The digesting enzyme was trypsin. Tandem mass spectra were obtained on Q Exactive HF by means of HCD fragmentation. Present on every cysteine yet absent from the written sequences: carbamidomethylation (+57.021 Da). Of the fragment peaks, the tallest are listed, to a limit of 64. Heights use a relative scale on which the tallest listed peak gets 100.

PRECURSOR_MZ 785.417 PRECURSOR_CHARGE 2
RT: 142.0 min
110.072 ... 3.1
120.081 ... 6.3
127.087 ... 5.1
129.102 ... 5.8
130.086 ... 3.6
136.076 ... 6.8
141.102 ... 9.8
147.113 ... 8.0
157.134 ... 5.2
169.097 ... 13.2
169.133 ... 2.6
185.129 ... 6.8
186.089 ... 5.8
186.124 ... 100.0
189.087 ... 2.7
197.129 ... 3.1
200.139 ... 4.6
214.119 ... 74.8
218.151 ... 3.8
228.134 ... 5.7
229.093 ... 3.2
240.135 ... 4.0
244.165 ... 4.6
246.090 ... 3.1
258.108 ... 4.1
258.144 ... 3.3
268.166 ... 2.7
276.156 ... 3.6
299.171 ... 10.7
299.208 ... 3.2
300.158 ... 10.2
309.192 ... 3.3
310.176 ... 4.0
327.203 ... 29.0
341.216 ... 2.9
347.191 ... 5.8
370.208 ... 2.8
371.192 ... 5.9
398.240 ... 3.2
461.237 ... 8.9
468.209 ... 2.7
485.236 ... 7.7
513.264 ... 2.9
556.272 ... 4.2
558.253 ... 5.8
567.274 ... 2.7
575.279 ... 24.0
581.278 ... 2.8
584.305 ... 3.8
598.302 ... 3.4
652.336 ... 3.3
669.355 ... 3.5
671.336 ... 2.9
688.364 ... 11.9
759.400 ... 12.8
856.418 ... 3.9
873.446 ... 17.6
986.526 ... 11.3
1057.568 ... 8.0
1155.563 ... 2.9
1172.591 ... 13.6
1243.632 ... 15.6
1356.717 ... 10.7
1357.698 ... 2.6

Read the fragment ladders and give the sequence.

The 2+ precursor ion, m/z 785.417, has neutral mass 1568.819 Da.

With water plus a proton (19.018) as the starting point, the y ladder from the C-terminus reads:
y1 147.113: +128.095 = K
y2 276.156: +129.043 = E
y3 347.191: +71.035 = A
y4 461.237: +114.046 = N
y5 575.279: +114.042 = N
y6 688.364: +113.085 = L/I
y7 759.400: +71.036 = A
y8 873.446: +114.046 = N
y9 986.526: +113.080 = L/I
y10 1057.568: +71.042 = A
y11 1172.591: +115.023 = D
y12 1243.632: +71.041 = A
y13 1356.717: +113.085 = L/I
The last y ion falls 213.11 short of MH+, which corresponds to a gap that may be G + R, or N + V (this step gives no order)

The b ladder begins at 1.007 (a proton) and is read from the N-terminus:
b2 214.119: +213.112 = a gap that may be G + R, or N + V (this step gives no order)
b3 327.203: +113.084 = L/I
b4 398.240: +71.037 = A
b5 513.264: +115.024 = D
b6 584.305: +71.041 = A

These steps get as far as {213.112}LADALNALNNAEK, leaving the gaps open. Each L may be isoleucine.

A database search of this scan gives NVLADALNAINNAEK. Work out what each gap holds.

213.112 Da is NV, whose residues add up to 213.111.
Calculated mass 1568.816 Da; observed 1568.819 Da.

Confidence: very high
Assignments: y1 = 147.113 | y2 = 276.156 | y3 = 347.191 | y4 = 461.237 | y5 = 575.279 | y6 = 688.364 | y7 = 759.400 | y8 = 873.446 | y9 = 986.526 | y10 = 1057.568 | y11 = 1172.591 | y12 = 1243.632 | y13 = 1356.717 | b2 = 214.119 | b3 = 327.203 | b4 = 398.240 | b5 = 513.264 | b6 = 584.305 | y1-H2O = 129.102 | y1-NH3 = 130.086 | y2-H2O = 258.144 | y5-NH3 = 558.253 | y6-NH3 = 671.336 | y8-NH3 = 856.418 | y11-NH3 = 1155.563 | b3-H2O = 309.192 | b3-NH3 = 310.176 | b6-NH3 = 567.274 | a2 = 186.124 | a3 = 299.208 | internal LA-CO = 157.134 | internal LA = 185.129 | internal NA = 186.089 | internal LN-CO = 200.139 | internal LN = 228.134 | internal NN = 229.093 | internal ADA = 258.108 | internal ALN = 299.171 | internal LAD = 300.158 | internal ALNA = 370.208 | internal LADA = 371.192